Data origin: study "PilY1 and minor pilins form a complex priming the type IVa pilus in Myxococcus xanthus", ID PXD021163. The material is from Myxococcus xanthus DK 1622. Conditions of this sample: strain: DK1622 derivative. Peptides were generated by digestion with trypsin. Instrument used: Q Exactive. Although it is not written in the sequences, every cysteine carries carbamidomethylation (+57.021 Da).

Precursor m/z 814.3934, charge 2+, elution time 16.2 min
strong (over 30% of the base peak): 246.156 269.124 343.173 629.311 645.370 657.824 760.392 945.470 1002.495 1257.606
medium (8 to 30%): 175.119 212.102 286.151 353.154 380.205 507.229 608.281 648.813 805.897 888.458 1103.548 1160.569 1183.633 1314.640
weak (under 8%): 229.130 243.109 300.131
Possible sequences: {"GGAGAGPGTGGQDGATAVAR": "99%"}
Intensity explained: 84%
Bond coverage: 12 of 19
Protein's organism: Myxococcus xanthus
Residues the ladder does not order: G1-G4, G14-V18
Fragment assignments: 175.119 = y1; 212.102 = GPG internal; 229.130 = y2-NH3; 243.109 = b4; 246.156 = y2; 353.154 = b6-H2O; 507.229 = b8-H2O; 608.281 = b9-H2O; 629.311 = y14++; 645.370 = y7; 648.813 = y15-H2O++; 657.824 = y15++; 760.392 = y8; 888.458 = y9; 945.470 = y10; 1002.495 = y11; 1103.548 = y12; 1160.569 = y13; 1257.606 = y14; 1314.640 = y15